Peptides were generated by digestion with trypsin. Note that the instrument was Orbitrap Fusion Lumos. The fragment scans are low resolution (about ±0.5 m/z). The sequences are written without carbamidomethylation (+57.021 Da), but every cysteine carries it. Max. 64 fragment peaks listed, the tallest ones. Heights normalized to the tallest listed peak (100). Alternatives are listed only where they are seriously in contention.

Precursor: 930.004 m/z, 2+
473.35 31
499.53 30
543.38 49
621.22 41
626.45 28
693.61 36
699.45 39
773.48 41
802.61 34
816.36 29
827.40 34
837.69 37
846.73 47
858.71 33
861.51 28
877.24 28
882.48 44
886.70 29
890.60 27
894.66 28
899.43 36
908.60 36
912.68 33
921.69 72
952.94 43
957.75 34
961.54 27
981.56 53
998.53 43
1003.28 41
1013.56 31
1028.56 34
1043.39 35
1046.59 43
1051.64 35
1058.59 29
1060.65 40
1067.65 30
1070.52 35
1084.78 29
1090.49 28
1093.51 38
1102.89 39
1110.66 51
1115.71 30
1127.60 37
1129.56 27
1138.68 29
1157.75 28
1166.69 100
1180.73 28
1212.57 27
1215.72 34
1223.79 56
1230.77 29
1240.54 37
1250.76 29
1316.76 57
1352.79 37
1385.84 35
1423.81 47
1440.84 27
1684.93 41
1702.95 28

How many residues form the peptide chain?
Its length is 17 residues.

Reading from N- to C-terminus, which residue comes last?
Arginine (R)

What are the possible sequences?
{"AALYAELEVAERPAVTR": "99%"}

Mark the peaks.
b12+ at 1316.76, y5+ at 543.38, y9+ at 998.53, b16+ at 1684.93, y6+ at 699.45, y10+ at 1127.60, y11+ at 1240.54, y8+ at 899.43, y14++ at 802.61, b10-H2O+ at 1013.56, y16++ at 894.66, b8+ at 861.51, y13+ at 1440.84

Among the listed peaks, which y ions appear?
y5, y6, y8, y9, y10, y11, y13, y14 and y16.

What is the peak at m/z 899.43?
The ion at m/z 899.43 is y8+, corresponding to the last 8 residues (AERPAVTR), charge 1+.

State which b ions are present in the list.
b8, b12 and b16.

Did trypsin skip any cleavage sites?
None were missed.